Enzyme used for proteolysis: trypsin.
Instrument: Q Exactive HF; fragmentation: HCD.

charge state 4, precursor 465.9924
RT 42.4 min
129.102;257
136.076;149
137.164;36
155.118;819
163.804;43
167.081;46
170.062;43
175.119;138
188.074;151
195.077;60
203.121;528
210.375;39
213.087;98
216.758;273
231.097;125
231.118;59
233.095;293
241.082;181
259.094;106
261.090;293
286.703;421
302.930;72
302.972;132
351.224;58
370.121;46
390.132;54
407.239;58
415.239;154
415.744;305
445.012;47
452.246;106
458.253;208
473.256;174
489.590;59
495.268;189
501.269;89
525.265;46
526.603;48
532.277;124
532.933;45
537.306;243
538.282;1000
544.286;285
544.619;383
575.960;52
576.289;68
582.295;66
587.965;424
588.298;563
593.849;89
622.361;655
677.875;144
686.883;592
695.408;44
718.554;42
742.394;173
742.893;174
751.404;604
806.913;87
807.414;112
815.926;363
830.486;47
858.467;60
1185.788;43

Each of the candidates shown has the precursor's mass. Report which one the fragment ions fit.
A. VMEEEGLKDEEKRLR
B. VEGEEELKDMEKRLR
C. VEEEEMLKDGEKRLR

The answer is A.

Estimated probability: 99%
Labelled peaks: 175.119 y1+, 203.121 a2+, 231.097 int. EE-CO, 231.118 b2+, 233.095 int. ME-CO, 241.082 int. EE-H2O, 259.094 int. EE, 261.090 int. ME, 286.703 y4++, 351.224 y5++, 390.132 int. MEE, 407.239 y6-NH3++, 415.239 y10+++, 415.744 y6++, 458.253 y11+++, 473.256 y7++, 501.269 y12+++, 525.265 b13+++, 537.306 y8++, 544.286 y13+++, 544.619 y13+++ isotope, 587.965 y14+++, 588.298 y14+++ isotope, 593.849 y9++, 622.361 y10++, 677.875 y11-H2O++, 686.883 y11++, 742.394 y12-H2O++, 742.893 y12-NH3++, 751.404 y12++, 806.913 y13-H2O++, 807.414 y13-NH3++, 815.926 y13++, 830.486 y6+